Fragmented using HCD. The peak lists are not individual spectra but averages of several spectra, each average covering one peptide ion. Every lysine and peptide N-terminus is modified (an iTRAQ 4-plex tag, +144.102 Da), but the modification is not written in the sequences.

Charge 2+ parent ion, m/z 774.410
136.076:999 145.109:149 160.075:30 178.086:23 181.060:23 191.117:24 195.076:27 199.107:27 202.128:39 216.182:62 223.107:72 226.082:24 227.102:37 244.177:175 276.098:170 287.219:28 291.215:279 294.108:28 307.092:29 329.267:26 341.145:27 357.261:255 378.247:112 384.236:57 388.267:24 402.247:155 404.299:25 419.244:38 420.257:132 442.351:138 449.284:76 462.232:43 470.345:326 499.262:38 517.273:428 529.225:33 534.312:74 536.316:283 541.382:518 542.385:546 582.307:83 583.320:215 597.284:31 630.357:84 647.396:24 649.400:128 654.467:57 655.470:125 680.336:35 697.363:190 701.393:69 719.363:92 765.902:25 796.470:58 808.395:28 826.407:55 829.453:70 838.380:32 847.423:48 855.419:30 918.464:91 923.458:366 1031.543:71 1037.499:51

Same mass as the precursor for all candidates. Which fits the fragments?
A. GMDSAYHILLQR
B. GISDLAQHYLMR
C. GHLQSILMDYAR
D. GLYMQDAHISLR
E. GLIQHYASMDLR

B, which is GISDLAQHYLMR. Matched b and y ions: 1 for A, 12 for B, 1 for C, 2 for D and 2 for E.

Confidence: almost certain, 99%
Assignments: imm. Y (136.076), cleaved tag (145.109), b1 (202.128), a2 (287.219), b3-18 (384.236), b3 (402.247), y3 (419.244), b4-18 (499.262), b4 (517.273), y4 (582.307), b5 (630.357), b6 (701.393), y5 (719.363), p-17^2 (765.902), b7 (829.453), y6 (847.423), y7 (918.464), y8 (1031.543)